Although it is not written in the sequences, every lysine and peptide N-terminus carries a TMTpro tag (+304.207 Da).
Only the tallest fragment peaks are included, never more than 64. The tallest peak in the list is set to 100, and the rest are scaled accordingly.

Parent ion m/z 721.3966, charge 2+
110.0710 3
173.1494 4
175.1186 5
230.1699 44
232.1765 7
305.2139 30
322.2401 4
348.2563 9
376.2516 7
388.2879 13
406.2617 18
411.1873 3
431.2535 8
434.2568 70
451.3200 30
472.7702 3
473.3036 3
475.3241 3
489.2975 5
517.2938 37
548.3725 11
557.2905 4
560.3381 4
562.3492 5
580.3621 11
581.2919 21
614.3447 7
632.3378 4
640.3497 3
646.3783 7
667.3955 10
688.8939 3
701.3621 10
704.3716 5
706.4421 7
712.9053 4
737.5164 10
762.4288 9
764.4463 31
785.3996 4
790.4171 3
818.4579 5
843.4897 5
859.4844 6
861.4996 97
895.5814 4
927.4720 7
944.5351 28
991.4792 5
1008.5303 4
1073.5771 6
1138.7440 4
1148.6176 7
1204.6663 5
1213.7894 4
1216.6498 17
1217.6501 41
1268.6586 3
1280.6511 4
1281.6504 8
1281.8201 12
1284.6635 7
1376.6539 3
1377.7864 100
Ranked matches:
1. EM(ox)PPSEK - high
Molecular formula: C50[13C]14H106N10[15N]4O20S | Matched intensity: 50% | Backbone bonds with an ion: 6 of 6 | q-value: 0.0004 | Organism: Mus musculus | Neutral mass: 1440.779 Da | Order not shown by the fragments: none
Annotation: whole tag 305.2139, a1 406.2617, internal PPSE 411.1873, y5++ 431.2535, b1 434.2568, y1 451.3200, b2-CH4SO 517.2938, y2-H2O 562.3492, y2 580.3621, b2 581.2919, b3-CH4SO 614.3447, y3 667.3955, y4 764.4463, y5-H2O 843.4897, y5 861.4996, b6-CH4SO 927.4720, y6-CH4SO 944.5351, b6 991.4792, y6 1008.5303

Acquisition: The sample is from Mus musculus. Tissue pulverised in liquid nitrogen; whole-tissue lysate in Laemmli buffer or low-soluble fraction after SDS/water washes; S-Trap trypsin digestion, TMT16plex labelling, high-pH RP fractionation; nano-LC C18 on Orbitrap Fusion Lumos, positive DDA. Sample conditions: strain: C57BL/6J; genotype: wild type; mixed in run: ages 6, 15, 24 and 30 months. Proteins were proteolysed with trypsin. The data come from Orbitrap Fusion Lumos.